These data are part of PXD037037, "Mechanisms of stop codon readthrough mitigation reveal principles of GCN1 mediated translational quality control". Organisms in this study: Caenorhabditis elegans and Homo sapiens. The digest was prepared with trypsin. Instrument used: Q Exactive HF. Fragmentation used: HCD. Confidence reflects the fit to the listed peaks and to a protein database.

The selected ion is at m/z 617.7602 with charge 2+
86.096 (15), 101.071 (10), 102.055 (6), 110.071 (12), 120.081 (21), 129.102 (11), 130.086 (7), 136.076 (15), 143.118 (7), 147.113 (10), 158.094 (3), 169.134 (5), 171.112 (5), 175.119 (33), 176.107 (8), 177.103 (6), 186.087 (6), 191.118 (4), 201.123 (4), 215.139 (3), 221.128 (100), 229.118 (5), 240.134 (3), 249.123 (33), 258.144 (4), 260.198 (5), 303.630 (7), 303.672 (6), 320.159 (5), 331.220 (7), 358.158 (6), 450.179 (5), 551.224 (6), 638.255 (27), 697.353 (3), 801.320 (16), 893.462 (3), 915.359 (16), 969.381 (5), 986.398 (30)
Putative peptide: TFANYSTC[Carbamidomethyl]DR (99%)
Calculated monoisotopic mass: 1233.5084 Da
Precursor mass error: -2.1 ppm
Source protein: NAD(+) hydrolase SARM1 (SARM1, Q6SZW1)
Location: 475-484
Measured neutral mass: 1233.506 Da
Identified fragments:
120.081: Imm-F
136.076: Imm-Y
158.094: y1-NH3
175.119: y1
186.087: AN internal
221.128: a2
249.123: b2
320.159: b3
450.179: y3
551.224: y4
638.255: y5
801.320: y6
915.359: y7
969.381: y8-NH3
986.398: y8